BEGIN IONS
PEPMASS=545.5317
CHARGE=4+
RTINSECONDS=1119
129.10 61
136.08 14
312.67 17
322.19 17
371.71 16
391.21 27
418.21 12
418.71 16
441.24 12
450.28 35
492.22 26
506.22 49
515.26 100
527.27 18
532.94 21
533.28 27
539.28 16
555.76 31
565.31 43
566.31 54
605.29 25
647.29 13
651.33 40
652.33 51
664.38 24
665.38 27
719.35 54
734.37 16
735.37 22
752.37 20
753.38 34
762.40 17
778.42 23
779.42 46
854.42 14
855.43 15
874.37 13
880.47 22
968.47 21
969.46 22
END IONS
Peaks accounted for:
418.21	y3
515.26	y4
322.19	y5++
371.71	y6++
874.37	b9
506.22	b10++
555.76	b11++
605.29	b12++
719.35	b14++
136.08	imm Y
Potential peptides:
  [Gln->pyro-Glu]-QSGGRGQYGHVVIDVKPNER: 90%
Modifications: cyclisation to pyroglutamate on the N-terminus
Elemental formula: C93H147N31O30
Monoisotopic mass: 2178.0930 Da
Precursor error: +2.1 ppm
Explained intensity: 29%
Bonds covered: 8 of 19
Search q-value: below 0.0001
Protein match: Elongation factor G (fusA, B2UMU2)
Residues whose order the peaks leave open: Q1-G9, I13-D14, N18-R20
Further peaks fit a co-eluting peptide: YRAPYTTNVDFRK [z=3] - b3 391.21, y3 450.28, y4 565.31, b5 651.33, y5 664.38, b6 752.37, y6 778.42

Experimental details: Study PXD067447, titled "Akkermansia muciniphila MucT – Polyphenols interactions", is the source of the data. Sample species: Akkermansia muciniphila ATCC BAA-835. Experimental condition: strain: MucT (ATCC BAA-835); material: cells; medium: basal medium; treatment: vehicle control; time: 12 h. Peptides were generated by digestion with trypsin. Data were collected with HCD fragmentation on Orbitrap Exploris 480.